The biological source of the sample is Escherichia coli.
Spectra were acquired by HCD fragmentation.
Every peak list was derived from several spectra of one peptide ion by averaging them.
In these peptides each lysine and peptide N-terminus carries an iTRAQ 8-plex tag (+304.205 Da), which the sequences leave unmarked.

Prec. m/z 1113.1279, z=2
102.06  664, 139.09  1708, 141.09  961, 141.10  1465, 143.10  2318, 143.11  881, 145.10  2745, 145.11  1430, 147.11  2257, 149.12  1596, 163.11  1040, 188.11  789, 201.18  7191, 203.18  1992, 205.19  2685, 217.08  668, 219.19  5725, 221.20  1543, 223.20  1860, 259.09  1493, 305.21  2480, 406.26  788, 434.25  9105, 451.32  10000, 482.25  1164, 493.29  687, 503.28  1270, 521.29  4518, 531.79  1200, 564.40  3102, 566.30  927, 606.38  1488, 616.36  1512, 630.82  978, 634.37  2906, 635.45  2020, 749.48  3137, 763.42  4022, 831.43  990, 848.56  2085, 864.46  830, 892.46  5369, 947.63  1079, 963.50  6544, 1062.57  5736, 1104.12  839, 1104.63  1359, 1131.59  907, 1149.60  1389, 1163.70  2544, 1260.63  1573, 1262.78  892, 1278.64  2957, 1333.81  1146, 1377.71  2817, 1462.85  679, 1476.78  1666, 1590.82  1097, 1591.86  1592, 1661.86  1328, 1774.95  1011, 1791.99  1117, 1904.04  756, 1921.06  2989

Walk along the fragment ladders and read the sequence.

The precursor, m/z 1113.1279 with charge state 2+, has neutral mass 2224.241 Da.

y ladder, read from the C-terminal end, beginning with water plus a proton (19.018):
y1 451.32: +432.30 = K(+304.21)
y2 564.40: +113.08 = L/I
y3 635.45: +71.05 = A
y4 749.48: +114.03 = N
y5 848.56: +99.08 = V
y6 947.63: +99.07 = V
y8 1163.70: +216.07 = possibly D + T, or E + S
y9 1262.78: +99.08 = V
y10 1333.81: +71.03 = A
y11 1462.85: +129.04 = E
y? 1791.99: +329.14 = a gap, left open
The gap from the last y ion to the whole peptide (MH+) is 433.26, which corresponds to E with the terminal +304.21

b series (read from the N-terminus; start 1.007, a proton):
b1 434.25: +433.24 = E with the terminal +304.21
b2 521.29: +87.04 = S
b3 634.37: +113.08 = L/I
b4 763.42: +129.05 = E
b5 892.46: +129.04 = E
b6 963.50: +71.04 = A
b7 1062.57: +99.07 = V
b8 1149.60: +87.03 = S
b9 1278.64: +129.04 = E
b10 1377.71: +99.07 = V
b11 1476.78: +99.07 = V
b12 1590.82: +114.04 = N
b13 1661.86: +71.04 = A
b14 1774.95: +113.09 = L/I
Beyond the last b ion, up to the whole peptide (MH+, less water): 432.29 = K(+304.21)

With a calculated mass of 2224.241 Da, ESIEEAVSEVVNALK is the matched peptide. The ladders do not distinguish L from I.

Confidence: 99%
Fragment matches: y(1) 451.32; y(2) 564.40; y(3) 635.45; y(4) 749.48; y(5) 848.56; y(6) 947.63; y(8) 1163.70; y(9) 1262.78; y(10) 1333.81; y(11) 1462.85; y(12) 1591.86; y(14) 1791.99; b(1) 434.25; b(2) 521.29; b(3) 634.37; b(4) 763.42; b(5) 892.46; b(6) 963.50; b(7) 1062.57; b(8) 1149.60; b(9) 1278.64; b(10) 1377.71; b(11) 1476.78; b(12) 1590.82; b(13) 1661.86; b(14) 1774.95; b(2)-H2O 503.28; b(3)-H2O 616.36; b(8)-H2O 1131.59; b(9)-H2O 1260.63; a(1) 406.26; a(2) 493.29; a(3) 606.38; a(5) 864.46; p-H2O++ 1104.12; p-NH3++ 1104.63; internal-SE 217.08; internal-EE 259.09; imm E 102.06; tag ion 305.21